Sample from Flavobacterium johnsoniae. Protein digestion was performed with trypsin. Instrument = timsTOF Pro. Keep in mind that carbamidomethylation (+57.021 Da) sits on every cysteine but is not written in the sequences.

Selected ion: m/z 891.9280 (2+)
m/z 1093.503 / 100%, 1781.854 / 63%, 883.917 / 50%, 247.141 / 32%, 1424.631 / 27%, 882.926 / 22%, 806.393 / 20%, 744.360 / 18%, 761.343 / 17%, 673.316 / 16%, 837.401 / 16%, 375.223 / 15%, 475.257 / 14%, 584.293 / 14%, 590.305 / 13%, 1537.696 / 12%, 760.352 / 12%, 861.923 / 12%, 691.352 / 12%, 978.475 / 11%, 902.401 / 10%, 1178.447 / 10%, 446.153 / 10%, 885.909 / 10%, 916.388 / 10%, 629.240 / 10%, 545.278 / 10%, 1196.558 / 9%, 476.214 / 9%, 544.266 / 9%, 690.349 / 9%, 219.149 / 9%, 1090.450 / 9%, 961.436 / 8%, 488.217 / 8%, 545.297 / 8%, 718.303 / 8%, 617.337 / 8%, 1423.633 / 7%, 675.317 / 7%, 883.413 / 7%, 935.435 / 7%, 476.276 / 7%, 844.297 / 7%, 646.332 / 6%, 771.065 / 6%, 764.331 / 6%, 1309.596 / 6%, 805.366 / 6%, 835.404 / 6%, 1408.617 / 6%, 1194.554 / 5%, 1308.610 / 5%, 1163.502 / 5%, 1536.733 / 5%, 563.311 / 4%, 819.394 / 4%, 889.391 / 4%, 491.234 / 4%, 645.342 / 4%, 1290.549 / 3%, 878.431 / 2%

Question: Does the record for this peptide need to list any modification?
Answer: No, none to report.

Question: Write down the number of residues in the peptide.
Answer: 16 residues.

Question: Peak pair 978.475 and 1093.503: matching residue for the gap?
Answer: They sit 115.028 apart, and that matches aspartate (D) (residue mass 115.027).

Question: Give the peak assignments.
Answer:
219.149: a2
247.141: b2
375.223: y3
446.153: int. DNTD
475.257: b4
476.276: y4
545.297: y5-H2O
563.311: y5
673.316: b6-NH3
690.349: b6
691.352: y6
760.352: y14-NH3^2
805.366: b7
806.393: y7
882.926: prec-H2O^2
883.413: prec-NH3^2
889.391: b8-NH3
961.436: y9-NH3
978.475: y9
1093.503: y10
1194.554: y11
1290.549: b12-NH3
1308.610: y12
1408.617: b13
1423.633: y13
1537.696: b14

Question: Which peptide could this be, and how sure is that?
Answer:
1. VFIDNTDTADQSTEVK	99%

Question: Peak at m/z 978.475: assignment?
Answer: That's y9 at m/z 978.475, in other words the last 9 residues (TADQSTEVK), charge 1+.